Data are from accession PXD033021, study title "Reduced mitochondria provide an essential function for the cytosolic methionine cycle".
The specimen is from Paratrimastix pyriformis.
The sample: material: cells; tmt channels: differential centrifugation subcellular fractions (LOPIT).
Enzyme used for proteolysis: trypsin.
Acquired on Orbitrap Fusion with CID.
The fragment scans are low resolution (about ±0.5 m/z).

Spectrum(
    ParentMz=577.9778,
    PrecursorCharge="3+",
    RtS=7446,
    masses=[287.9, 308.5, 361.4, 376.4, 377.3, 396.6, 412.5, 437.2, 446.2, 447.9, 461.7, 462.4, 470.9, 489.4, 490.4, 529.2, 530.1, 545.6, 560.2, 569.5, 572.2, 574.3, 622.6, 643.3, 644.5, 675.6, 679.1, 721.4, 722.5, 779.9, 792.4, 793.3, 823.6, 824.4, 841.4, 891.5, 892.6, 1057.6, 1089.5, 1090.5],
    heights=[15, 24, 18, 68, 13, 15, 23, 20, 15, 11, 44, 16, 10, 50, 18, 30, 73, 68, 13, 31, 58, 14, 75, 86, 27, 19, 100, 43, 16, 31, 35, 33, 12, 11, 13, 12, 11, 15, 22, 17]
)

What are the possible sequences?
[+229.1629]-NWLPTVAFHFDR (prob. 99%)

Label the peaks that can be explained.
y(3) at 437.2, y(4) at 574.3, y(4)(2+) at 287.9, y(5) at 721.4, y(5)(2+) at 361.4, y(6) at 792.4, y(6)(2+) at 396.6, y(7) at 891.5, y(7)(2+) at 446.2, y(9) at 1089.5, y(9)(2+) at 545.6, b(3) at 643.3, b(5) at 841.4, b(6)(2+) at 470.9, b(6)-18(2+) at 461.7, prec-18(3+) at 572.2, b(3)+i at 644.5, y(5)+i at 722.5, y(9)+i at 1090.5